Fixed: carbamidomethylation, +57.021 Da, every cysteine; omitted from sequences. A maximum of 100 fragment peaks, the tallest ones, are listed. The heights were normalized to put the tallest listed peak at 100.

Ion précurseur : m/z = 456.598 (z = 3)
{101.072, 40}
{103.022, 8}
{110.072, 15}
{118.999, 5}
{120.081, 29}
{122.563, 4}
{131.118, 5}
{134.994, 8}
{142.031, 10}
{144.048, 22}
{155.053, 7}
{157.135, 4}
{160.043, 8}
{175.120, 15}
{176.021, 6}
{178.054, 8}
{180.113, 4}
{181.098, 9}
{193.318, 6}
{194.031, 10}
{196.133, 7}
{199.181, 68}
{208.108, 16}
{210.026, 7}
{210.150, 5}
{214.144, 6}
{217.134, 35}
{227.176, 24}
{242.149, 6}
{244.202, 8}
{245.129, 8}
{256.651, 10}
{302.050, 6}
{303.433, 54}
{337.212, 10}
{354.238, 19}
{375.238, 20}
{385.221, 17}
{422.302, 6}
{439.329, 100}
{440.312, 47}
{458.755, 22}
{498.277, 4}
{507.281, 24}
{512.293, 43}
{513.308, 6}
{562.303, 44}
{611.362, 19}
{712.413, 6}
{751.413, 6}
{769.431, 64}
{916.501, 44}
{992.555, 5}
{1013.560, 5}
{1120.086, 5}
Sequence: LLQPFGTVHSIR
Match confidence: confident
Modified residues: none
Chemical formula: C63H102N18O16
Intensity explained: 57%
Cleavages seen: 9 of 11
Protein: RRM domain-containing protein (Dvir\GJ23196, B4M006)
Protein positions: 178-189
Observed mass: 1366.772 Da
Order taken from the database: S10-I11
Peak labels: 101.072 (Q immonium) | 110.072 (H immonium) | 120.081 (F immonium) | 175.120 (y1) | 199.181 (a2) | 217.134 (int. PF-CO) | 227.176 (b2) | 242.149 (int. LQ) | 245.129 (int. PF) | 256.651 (y4^2) | 375.238 (y3) | 385.221 (y7^2) | 458.755 (y8^2) | 498.277 (y9-H2O^2) | 507.281 (y9^2) | 512.293 (y4) | 562.303 (y10-H2O^2) | 611.362 (y5) | 712.413 (y6) | 751.413 (y7-H2O) | 769.431 (y7) | 916.501 (y8) | 1013.560 (y9)

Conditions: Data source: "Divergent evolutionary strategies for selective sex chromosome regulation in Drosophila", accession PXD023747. Sample origin: Drosophila virilis. Experimental condition: treatment: FLAG-only control pull-down; extract: anti-FLAG affinity purification, on-bead tryptic digest. For digestion, trypsin was used. Which instrument and fragmentation? Q Exactive HF and HCD.